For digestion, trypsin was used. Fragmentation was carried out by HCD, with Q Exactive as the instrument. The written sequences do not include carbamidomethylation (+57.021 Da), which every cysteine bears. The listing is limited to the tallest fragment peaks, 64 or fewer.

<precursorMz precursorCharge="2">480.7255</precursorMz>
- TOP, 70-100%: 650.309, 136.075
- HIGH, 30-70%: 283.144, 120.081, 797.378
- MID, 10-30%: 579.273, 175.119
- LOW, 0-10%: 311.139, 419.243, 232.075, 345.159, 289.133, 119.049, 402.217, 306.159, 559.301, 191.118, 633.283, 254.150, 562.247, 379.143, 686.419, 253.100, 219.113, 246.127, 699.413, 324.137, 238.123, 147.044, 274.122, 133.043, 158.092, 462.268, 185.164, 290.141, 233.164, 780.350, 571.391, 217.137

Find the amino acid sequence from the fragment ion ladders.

The precursor has m/z 480.7255 and charge 2+, which gives a neutral mass of 959.436 Da.

y series, read from the C-terminus, starting from water plus a proton (19.018):
y1 175.119: +156.101 = R
y2 306.159: +131.040 = M
y3 419.243: +113.084 = L/I
y4 579.273: +160.030 = C(+57.02)
y5 650.309: +71.036 = A
y6 797.378: +147.069 = F
Subtracting the last y ion from MH+: 163.07 = Y

The peptide assignment is YFACLMR, for which the calculated mass is 959.436 Da. The steps do not tell L from I, so the letters chosen there are not shown by the ladders.

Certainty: confident
Peak identities: immonium F = 120.081, immonium C(cam) = 133.043, immonium Y = 136.075, y1-NH3 = 158.092, y1 = 175.119, int. FA-CO = 191.118, int. FA = 219.113, int. AC = 232.075, int. CL-CO = 246.127, int. CL = 274.122, a2 = 283.144, y2-NH3 = 289.133, y4^2 = 290.141, y2 = 306.159, b2 = 311.139, int. ACL = 345.159, int. FAC = 379.143, y3-NH3 = 402.217, y3 = 419.243, y4-NH3 = 562.247, y4 = 579.273, y5-NH3 = 633.283, y5 = 650.309, y6-NH3 = 780.350, y6 = 797.378